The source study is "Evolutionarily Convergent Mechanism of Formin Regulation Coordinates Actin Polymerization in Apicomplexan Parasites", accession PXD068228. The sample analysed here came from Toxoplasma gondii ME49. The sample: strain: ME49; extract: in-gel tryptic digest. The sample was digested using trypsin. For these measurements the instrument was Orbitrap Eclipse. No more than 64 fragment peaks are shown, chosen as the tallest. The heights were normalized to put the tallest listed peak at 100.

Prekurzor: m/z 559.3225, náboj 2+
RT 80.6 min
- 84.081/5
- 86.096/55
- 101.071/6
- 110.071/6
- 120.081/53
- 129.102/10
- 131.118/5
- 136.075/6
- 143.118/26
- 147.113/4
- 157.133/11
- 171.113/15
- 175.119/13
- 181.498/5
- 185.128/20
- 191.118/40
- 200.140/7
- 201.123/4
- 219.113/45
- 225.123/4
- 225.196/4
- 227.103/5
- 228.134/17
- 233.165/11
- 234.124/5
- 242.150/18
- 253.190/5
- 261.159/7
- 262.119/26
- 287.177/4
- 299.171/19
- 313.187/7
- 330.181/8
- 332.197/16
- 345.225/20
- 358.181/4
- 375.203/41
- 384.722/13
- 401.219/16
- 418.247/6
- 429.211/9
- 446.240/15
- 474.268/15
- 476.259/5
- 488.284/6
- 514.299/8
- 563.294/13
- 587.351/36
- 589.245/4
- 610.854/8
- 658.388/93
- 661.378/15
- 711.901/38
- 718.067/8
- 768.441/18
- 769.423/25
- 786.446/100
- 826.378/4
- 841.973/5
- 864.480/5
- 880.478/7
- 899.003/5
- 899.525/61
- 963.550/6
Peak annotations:
mz,ion
175.119,y1 +R
345.225,y3 +GL
474.268,y4 +E
587.351,y5 +L
658.388,y6 +A
786.446,y7 +Q
899.525,y8 +I
219.113,b2 +AF
332.197,b3 +I
768.441,y7-H2O
769.423,y7-NH3
384.722,y7-H2O++
191.118,a2
143.118,internal GL-CO
157.133,internal AL-CO
171.113,internal GL
185.128,internal AL
233.165,internal FI-CO
242.150,internal IQ
261.159,internal FI
313.187,internal IQA
86.096,imm(L/I)
101.071,imm(Q)
120.081,imm(F)
Call: AFIQALEGLR
Conf.: 99%
Theoretical neutral mass: 1116.6291 Da | Bonds covered: 7 of 9 | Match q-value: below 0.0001 | Species: Toxoplasma gondii | Measured neutral mass: 1116.630 Da | Residues whose order the peaks leave open: A1-F2, G8-L9